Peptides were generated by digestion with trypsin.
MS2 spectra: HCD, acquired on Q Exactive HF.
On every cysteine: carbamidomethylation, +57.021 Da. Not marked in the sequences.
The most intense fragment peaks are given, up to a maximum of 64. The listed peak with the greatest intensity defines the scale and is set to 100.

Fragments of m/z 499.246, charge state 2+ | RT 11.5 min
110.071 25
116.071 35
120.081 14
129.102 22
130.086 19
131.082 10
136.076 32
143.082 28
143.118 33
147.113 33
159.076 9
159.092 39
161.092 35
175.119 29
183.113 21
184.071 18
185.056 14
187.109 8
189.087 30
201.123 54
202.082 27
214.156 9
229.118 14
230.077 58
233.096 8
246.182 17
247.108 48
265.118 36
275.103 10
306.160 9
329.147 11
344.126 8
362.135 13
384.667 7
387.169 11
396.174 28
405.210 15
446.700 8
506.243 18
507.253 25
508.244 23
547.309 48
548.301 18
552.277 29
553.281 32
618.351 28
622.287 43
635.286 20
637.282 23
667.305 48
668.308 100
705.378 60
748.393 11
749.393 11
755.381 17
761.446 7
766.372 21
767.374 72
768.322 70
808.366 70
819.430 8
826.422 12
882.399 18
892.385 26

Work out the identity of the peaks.
y1-H2O (129.102); y1-NH3 (130.086); imm. Y (136.076); y1 (147.113); y2 (246.182); a2 (265.118); b2-H2O (275.103); b3-H2O (362.135); y5 (547.309); y6 (618.351); y7 (705.378)

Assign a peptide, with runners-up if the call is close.
- EYSASDVVK, 0.99

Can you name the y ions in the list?
y1, y2, y5, y6 and y7.

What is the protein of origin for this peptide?
Putative WD repeat-containing protein 1 (SMAX5B_014301, A0A2U9BHB7), residues 289 to 297 (shared; other genes: 1).